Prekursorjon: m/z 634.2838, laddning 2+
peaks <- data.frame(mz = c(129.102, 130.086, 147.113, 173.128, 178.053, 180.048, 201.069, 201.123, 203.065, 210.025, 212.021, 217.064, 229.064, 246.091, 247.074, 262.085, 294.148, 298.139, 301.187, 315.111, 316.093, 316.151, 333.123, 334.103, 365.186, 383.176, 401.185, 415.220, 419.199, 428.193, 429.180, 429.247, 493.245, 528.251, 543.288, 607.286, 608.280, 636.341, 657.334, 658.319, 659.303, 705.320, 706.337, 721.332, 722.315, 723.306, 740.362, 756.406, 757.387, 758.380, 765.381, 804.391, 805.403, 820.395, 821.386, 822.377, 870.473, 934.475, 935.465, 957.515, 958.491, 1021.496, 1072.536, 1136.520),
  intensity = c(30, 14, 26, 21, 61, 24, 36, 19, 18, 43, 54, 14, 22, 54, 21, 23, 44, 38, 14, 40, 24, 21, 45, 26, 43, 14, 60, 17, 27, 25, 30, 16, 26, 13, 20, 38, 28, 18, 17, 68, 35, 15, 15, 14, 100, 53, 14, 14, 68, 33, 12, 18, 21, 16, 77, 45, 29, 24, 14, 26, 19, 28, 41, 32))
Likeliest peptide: MN[Deamidated]SLVN[Deamidated]NQAM[Oxidation]K
Posterior probability: 0.55
Alternatives: MN[Deamidated]SLVNN[Deamidated]QAM[Oxidation]K [0.10]; MNSLVN[Deamidated]NQAM[Oxidation]K at M+1 [0.10]; MNSLVN[Deamidated]N[Deamidated]QAM[Oxidation]K [0.05]
Measured neutral mass: 1266.553 Da
What each peak is (top candidate): 129.10: y1-H2O; 130.09: y1-NH3; 147.11: y1; 229.06: b2-H2O; 247.07: b2; 294.15: y2; 298.14: int. N[Deamidated]SL-H2O; 301.19: y3-CH4SO; 316.09: b3-H2O; 316.15: int. N[Deamidated]SL; 334.10: b3; 365.19: y3; 415.22: int. N[Deamidated]SLV; 429.18: b4-H2O; 429.25: y4-CH4SO; 493.25: y4; 528.25: b5-H2O; 543.29: y5-CH4SO; 607.29: y5; 658.32: y6-CH4SO; 722.32: y6; 757.39: y7-CH4SO; 821.39: y7; 870.47: y8-CH4SO; 934.48: y8; 1021.50: y9; 1136.52: y10

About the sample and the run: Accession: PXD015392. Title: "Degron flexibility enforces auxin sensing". Taxon: Arabidopsis thaliana. In vitro reconstitution of auxin-triggered, SCF-TIR1-dependent ubiquitylation of the Arabidopsis AUX/IAA proteins IAA7 and IAA12, analysed by LC-MS to map ubiquitylated lysines. Related experiments use DSBU crosslinking mass spectrometry of TIR1-AUX/IAA complexes with and without auxin. The protease used was trypsin. Acquisition was done on Q Exactive Plus.